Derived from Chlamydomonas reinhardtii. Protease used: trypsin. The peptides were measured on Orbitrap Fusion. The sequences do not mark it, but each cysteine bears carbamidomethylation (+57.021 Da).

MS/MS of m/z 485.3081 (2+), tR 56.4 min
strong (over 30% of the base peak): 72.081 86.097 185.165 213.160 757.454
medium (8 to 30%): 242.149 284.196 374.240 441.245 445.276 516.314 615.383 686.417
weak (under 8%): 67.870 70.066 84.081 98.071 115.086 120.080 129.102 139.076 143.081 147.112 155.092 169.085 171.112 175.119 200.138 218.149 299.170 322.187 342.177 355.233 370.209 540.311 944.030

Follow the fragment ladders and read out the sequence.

With m/z 485.3081 and charge 2+, the precursor has a neutral mass of 968.602 Da.

The y series goes from the C-terminus, and its starting value is water plus a proton (19.018):
y1 147.112: +128.094 = K
y2 218.149: +71.037 = A
y(n) 374.240: +156.091 = a gap, perhaps R, or G + V
y(n) 445.276: +71.036 = A
y(n) 516.314: +71.038 = A
y(n) 615.383: +99.069 = V
y(n) 686.417: +71.034 = A
y(n) 757.454: +71.037 = A
From the final y ion to the whole peptide (MH+): 212.15 = a gap, perhaps L/I + V

b series from the N-terminal end, starting value H+ (1.007):
b2 213.160: +212.153 = a gap, perhaps L/I + V
b3 284.196: +71.036 = A
b4 355.233: +71.037 = A

Together the steps give {212.153}AAVAA{156.091}AK, with each open stretch written as its mass.

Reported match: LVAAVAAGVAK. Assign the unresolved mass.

212.153: LV, 212.152 by calculation
156.091: GV, 156.090 by calculation
Total: 968.602 Da calculated, 968.602 Da from the precursor.

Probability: 0.99
Fragment assignments:
mz,ion
147.112,y1 +K
218.149,y2 +A
374.240,y4 +GV
445.276,y5 +A
516.314,y6 +A
615.383,y7 +V
686.417,y8 +A
757.454,y9 +A
213.160,b2 +LV
284.196,b3 +A
355.233,b4 +A
129.102,y1-H2O
200.138,y2-H2O
185.165,a2
115.086,AA-CO internal
143.081,AA internal
171.112,VA internal
242.149,VAA internal
299.170,VAAG internal
72.081,Imm-V
84.081,Imm-K-NH3
86.097,Imm-L/I